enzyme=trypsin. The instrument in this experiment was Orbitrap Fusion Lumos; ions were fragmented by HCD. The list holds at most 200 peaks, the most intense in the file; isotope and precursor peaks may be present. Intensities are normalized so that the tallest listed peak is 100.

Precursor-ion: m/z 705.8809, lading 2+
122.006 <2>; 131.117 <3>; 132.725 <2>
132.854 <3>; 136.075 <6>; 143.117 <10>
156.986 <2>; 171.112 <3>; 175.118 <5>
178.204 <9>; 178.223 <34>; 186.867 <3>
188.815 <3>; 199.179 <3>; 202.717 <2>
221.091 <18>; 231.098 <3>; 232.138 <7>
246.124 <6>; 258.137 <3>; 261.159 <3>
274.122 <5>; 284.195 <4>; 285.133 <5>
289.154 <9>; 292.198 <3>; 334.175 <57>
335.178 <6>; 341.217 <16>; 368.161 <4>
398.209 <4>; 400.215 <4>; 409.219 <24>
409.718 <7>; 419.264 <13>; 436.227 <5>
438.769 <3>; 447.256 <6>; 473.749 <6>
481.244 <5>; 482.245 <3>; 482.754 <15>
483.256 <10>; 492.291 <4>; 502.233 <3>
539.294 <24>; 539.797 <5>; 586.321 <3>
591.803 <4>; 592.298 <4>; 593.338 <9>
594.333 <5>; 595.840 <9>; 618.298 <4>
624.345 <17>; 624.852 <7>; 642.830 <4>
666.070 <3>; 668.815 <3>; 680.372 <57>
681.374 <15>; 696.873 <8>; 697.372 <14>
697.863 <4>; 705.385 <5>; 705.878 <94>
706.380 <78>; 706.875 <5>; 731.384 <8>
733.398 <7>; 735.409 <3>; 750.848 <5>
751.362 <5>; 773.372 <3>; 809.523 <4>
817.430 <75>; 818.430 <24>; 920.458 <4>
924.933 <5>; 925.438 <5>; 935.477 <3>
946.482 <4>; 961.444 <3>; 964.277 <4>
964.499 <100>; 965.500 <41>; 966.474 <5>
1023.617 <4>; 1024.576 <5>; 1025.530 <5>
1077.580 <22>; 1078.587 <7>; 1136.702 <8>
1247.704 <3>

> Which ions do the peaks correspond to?
175.118 = y(1), 232.138 = y(2), 492.291 = y(4), 593.338 = y(5), 680.372 = y(6), 817.430 = y(7), 409.219 = y(7)++, 964.499 = y(8), 482.754 = y(8)++, 1077.580 = y(9), 539.294 = y(9)++, 595.840 = y(10)++, 624.345 = y(11)++, 221.091 = b(2), 334.175 = b(3), 447.256 = b(4), 594.333 = b(5), 731.384 = b(6), 400.215 = y(7)-H2O++, 946.482 = y(8)-H2O, 473.749 = y(8)-H2O++, 419.264 = a(4), 696.873 = prec-H2O++, 697.372 = prec-NH3++, 705.878 = prec++, 143.117 = internal-GL-CO, 171.112 = internal-GL, 261.159 = internal-IF, 284.195 = internal-GLI, 285.133 = internal-FH, 136.075 = imm(Y), 335.178 = b(3) 13C, 409.718 = y(7)++ 13C, 483.256 = y(8)++ 13C, 539.797 = y(9)++ 13C, 624.852 = y(11)++ 13C, 681.374 = y(6) 13C, 706.380 = prec++ 13C, 706.875 = prec++ 13C2, 818.430 = y(7) 13C, 965.500 = y(8) 13C, 1078.587 = y(9) 13C

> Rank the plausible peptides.
YGLIFHSTFIGR
Posterior probability: 99%

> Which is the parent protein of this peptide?
Nucleolar protein 56 (NOP56, O00567), residues 348 to 359.